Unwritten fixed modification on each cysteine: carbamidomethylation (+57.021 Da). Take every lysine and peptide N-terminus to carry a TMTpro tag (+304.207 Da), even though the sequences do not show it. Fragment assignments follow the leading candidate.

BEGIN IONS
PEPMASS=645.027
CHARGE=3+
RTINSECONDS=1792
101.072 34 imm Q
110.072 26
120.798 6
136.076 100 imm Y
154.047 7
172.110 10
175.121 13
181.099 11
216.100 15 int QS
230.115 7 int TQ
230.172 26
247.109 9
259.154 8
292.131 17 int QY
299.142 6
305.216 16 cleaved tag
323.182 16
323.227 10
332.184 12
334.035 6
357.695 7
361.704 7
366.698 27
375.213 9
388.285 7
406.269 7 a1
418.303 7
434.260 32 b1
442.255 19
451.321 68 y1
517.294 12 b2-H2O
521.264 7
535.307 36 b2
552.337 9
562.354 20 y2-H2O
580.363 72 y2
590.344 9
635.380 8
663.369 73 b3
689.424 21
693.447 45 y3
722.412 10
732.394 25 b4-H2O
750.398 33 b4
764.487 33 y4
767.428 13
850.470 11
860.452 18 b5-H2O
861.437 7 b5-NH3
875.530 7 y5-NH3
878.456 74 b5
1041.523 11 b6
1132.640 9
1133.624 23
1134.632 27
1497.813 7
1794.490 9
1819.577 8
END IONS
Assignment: ETQSQYQALEK, probability 99%
Modifications: only the fixed ones; Intensity explained: 65%; Bond coverage: 10 of 10; Protein match: Neurabin-1 (Ppp1r9a, H3BJD6); Location: 753-763; Measured neutral mass: 1932.059 Da; Stretches of unproven order: none

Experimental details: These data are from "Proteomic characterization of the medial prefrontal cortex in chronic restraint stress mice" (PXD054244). Organism(s): Mus musculus. Sample conditions: material: medial prefrontal cortex. Protease for the digest: trypsin. Acquired on Orbitrap Fusion Lumos.